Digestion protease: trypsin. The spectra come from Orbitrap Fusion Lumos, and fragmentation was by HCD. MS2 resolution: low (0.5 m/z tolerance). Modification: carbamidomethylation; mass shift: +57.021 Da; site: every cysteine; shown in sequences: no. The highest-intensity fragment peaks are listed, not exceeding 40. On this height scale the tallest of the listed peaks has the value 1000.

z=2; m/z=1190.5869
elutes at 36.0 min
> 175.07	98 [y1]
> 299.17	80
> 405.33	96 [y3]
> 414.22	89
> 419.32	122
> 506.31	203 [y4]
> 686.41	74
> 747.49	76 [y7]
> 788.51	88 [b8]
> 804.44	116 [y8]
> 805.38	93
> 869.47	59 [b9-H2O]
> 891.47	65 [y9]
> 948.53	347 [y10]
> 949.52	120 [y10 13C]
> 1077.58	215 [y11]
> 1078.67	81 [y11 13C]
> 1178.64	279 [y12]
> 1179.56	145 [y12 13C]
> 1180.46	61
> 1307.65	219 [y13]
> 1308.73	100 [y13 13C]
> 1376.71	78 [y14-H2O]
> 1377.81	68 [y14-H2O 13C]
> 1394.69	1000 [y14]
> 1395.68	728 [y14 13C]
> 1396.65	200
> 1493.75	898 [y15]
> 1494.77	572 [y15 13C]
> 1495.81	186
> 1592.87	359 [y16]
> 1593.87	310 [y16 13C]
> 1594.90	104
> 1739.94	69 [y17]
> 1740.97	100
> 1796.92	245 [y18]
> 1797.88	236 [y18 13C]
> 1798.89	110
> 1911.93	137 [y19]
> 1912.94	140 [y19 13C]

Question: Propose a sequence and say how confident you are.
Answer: GILGQDGFVVSETEGSGGAITTER
How sure: 0.99
Close rivals: none found

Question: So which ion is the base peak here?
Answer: m/z 1394.69 is assigned as y14, that is, the last 14 residues (SETEGSGGAITTER), charge 1+.

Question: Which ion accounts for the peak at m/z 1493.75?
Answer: Peak m/z 1493.75 -> y15: the last 15 residues (VSETEGSGGAITTER), charge 1+.

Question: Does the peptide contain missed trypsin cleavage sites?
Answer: The peptide contains none.

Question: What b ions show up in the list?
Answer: b8.